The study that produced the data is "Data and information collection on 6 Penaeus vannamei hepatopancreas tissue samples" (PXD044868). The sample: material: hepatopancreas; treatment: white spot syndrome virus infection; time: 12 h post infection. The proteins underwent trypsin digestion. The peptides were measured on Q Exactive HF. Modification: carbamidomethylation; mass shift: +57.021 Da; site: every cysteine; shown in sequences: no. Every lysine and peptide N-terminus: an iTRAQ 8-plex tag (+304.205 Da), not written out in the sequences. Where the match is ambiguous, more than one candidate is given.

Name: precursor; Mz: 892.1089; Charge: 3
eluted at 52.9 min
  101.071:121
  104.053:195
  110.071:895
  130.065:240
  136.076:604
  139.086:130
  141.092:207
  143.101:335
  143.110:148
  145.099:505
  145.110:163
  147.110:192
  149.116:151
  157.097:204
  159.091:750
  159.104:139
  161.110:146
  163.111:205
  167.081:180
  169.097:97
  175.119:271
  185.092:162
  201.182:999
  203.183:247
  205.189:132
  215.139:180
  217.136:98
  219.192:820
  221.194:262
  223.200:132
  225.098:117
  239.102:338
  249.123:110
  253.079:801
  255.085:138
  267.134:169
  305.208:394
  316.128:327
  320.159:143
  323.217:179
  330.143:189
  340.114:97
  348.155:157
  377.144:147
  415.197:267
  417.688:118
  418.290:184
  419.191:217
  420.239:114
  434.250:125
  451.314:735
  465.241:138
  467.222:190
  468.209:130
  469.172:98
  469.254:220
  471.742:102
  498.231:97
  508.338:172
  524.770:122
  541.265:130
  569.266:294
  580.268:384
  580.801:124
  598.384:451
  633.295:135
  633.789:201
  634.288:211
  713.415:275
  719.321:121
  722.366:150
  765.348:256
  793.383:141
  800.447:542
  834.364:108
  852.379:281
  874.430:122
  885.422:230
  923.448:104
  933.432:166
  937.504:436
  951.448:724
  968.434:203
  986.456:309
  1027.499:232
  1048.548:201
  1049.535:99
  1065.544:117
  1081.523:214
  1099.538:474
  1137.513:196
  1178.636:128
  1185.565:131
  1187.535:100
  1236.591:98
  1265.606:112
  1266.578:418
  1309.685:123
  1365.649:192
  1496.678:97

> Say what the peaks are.
451.314 y1+; 598.384 y2+; 713.415 y3+; 800.447 y4+; 937.504 y5+; 469.254 y5++; 1065.544 y6+; 1178.636 y7+; 1309.685 y8+; 465.241 b1+; 580.268 b2+; 765.348 b4+; 852.379 b5+; 951.448 b6+; 1137.513 b7+; 1266.578 b8+; 1365.649 b9+; 1496.678 b10+; 1048.548 y6-NH3+; 524.770 y6-NH3++; 834.364 b5-H2O+; 933.432 b6-H2O+; 923.448 a6+; 415.197 VWE internal; 101.071 Q immonium; 104.053 M immonium; 110.071 H immonium; 159.091 W immonium

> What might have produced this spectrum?
CDGQSVWEVMLQHSDFK
Estimated confidence: 0.99

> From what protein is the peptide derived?
Calcium-activated chloride channel regulator-1-like protein (A0A7U3TPT3), residues 291 to 307; the same sequence is also encoded elsewhere (other genes: 1).

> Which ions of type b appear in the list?
b1, b2, b4, b5, b6, b7, b8, b9 and b10.

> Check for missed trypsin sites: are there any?
The peptide contains none.

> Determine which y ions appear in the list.
y1, y2, y3, y4, y5, y6, y7 and y8.